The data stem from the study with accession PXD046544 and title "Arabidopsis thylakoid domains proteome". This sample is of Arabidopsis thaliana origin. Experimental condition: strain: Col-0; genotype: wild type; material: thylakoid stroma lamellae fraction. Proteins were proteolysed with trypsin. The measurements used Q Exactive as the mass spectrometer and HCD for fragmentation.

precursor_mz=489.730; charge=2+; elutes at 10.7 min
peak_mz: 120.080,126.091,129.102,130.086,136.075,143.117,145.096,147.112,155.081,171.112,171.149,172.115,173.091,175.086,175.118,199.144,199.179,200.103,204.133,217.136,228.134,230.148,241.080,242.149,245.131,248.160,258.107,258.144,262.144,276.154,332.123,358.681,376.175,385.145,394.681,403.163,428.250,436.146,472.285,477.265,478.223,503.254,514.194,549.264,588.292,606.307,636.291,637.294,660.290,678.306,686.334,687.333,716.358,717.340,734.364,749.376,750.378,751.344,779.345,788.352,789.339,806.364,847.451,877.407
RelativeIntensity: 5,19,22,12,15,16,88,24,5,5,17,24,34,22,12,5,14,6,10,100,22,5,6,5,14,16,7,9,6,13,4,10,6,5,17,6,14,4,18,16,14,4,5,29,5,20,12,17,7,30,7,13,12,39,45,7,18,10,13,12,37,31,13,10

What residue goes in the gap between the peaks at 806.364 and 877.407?
Peak-to-peak difference 71.043; matches alanine (A), residue mass 71.037.

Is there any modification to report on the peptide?
Yes. Modification entry: oxidation on W6.

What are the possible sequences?
TAQEAW[+15.9949]EK
P(correct): 90%

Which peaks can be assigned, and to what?
145.096: a2; 789.339: y6-NH3; 173.091: b2; 806.364: y6; 678.306: y5; 549.264: y4; 147.112: y1; 129.102: y1-H2O; 394.681: y6-H2O 2+; 478.223: y3; 276.154: y2; 788.352: y6-H2O; 130.086: y1-NH3; 877.407: y7; 258.144: y2-H2O; 660.290: y5-H2O; 403.163: internal EAW[+15.9949]; 155.081: b2-H2O

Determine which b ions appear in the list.
b2.

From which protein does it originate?
Protein CURVATURE THYLAKOID 1B, chloroplastic (CURT1B, Q8LCA1), residues 89 to 96.